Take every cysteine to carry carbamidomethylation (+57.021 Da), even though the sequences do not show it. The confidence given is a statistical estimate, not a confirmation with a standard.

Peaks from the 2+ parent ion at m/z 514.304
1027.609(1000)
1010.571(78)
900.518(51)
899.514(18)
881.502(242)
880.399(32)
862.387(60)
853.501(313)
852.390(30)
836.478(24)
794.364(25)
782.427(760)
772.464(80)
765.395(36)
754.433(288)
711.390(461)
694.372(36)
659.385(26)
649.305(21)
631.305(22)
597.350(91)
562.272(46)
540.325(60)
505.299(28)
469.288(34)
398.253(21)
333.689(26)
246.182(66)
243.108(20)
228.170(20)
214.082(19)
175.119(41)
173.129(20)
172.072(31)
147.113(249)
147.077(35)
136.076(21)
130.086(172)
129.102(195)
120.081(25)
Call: RLQAAGNAVK
Reliability: very high
Mods: none | Calculated monoisotopic mass: 1026.5934 Da | Intensity explained: 64% | Cleavages seen: 7 of 9
Peak identities:
- 147.113: y(1)
- 246.182: y(2)
- 398.253: b(3)
- 469.288: b(4)
- 540.325: b(5)
- 597.350: b(6)
- 711.390: b(7)
- 782.427: b(8)
- 881.502: b(9)
- 129.102: y(1)-H2O
- 130.086: y(1)-NH3
- 228.170: y(2)-H2O
- 765.395: b(8)-NH3
- 754.433: a(8)
- 853.501: a(9)
- 505.299: parent-H2O++
- 172.072: internal GN
- 243.108: internal AGN

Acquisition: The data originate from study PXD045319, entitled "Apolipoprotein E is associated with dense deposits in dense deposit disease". The sample was taken from Homo sapiens. Conditions of this sample: material: laser-microdissected glomeruli (FFPE kidney biopsy). enzyme=trypsin.